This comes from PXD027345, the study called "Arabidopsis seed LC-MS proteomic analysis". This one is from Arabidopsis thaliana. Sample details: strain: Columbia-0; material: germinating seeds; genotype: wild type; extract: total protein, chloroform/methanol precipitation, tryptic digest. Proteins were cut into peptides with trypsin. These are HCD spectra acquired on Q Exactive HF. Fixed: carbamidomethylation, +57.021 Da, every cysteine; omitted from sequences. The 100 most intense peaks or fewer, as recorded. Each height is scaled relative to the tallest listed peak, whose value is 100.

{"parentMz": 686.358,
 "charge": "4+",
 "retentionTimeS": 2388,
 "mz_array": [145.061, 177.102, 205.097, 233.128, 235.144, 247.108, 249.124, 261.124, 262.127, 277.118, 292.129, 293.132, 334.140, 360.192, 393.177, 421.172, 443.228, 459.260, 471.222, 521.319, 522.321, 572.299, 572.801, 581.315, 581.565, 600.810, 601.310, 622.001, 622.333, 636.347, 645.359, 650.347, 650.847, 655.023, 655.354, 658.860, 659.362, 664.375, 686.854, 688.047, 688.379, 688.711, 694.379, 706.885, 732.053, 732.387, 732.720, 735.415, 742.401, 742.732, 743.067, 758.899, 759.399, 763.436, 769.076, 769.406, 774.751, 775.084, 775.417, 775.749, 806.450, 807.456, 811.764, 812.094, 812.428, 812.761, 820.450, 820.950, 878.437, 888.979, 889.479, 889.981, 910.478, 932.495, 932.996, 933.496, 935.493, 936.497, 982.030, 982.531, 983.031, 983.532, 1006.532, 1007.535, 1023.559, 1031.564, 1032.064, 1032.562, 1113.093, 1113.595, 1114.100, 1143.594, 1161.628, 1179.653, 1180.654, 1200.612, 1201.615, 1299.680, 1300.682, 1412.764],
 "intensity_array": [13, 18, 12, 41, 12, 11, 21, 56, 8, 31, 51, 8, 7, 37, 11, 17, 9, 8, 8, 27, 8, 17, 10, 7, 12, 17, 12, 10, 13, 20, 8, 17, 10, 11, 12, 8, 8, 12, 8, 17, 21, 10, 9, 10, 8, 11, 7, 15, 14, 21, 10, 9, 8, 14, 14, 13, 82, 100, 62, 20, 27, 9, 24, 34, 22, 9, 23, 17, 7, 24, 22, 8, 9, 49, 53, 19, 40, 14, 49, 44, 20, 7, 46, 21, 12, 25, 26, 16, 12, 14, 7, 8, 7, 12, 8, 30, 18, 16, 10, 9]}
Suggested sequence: SGFEPYVVSHNLLVGHAEAVDAFRK - firm, 99%
PTMs: none
Monoisotopic mass: 2741.3925 Da
Matched intensity: 83%
Bonds covered: 20 of 24
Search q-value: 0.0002
Observed mass: 2741.403 Da
Order taken from the database: S1-G2, A22-K25
What each peak is:
  521.319 y4
  636.347 y5 +D
  735.415 y6 +V
  806.450 y7 +A
  935.493 y8 +E
  1006.532 y9 +A
  1143.594 y10 +H
  572.299 y10++
  1200.612 y11 +G
  600.810 y11++
  1299.680 y12 +V
  650.347 y12++
  1412.764 y13 +L
  706.885 y13++
  763.436 y14++ +L
  820.450 y15++ +N
  888.979 y16++ +H
  932.495 y17++ +S
  622.001 y17+++
  982.030 y18++ +V
  655.023 y18+++
  1031.564 y19++ +V
  688.047 y19+++
  1113.093 y20++ +Y
  742.401 y20+++
  1161.628 y21++ +P
  774.751 y21+++
  145.061 b2 +SG
  292.129 b3 +F
  421.172 b4 +E
  393.177 a4
  177.102 int. GF-CO
  205.097 int. GF
  233.128 int. PY-CO
  249.124 int. FE-CO
  261.124 int. PY
  277.118 int. FE
  334.140 int. GFE
  360.192 int. PYV
  459.260 int. PYVV
  262.127 int. PY M+1
  293.132 b3 M+1
  522.321 y4 M+1
  572.801 y10++ M+1
  601.310 y11++ M+1
  622.333 y17+++ M+1
  650.847 y12++ M+1
  655.354 y18+++ M+1
  688.379 y19+++ M+1
  688.711 y19+++ M+2
  742.732 y20+++ M+1
  743.067 y20+++ M+2
  775.084 y21+++ M+1
  775.417 y21+++ M+2
  775.749 y21+++ M+3
  807.456 y7 M+1
  820.950 y15++ M+1
  889.479 y16++ M+1
  889.981 y16++ M+2
  932.996 y17++ M+1
  933.496 y17++ M+2
  936.497 y8 M+1
  982.531 y18++ M+1
  983.031 y18++ M+2
  983.532 y18++ M+3
  1007.535 y9 M+1
  1032.064 y19++ M+1
  1032.562 y19++ M+2
  1113.595 y20++ M+1
  1114.100 y20++ M+2
  1201.615 y11 M+1
  1300.682 y12 M+1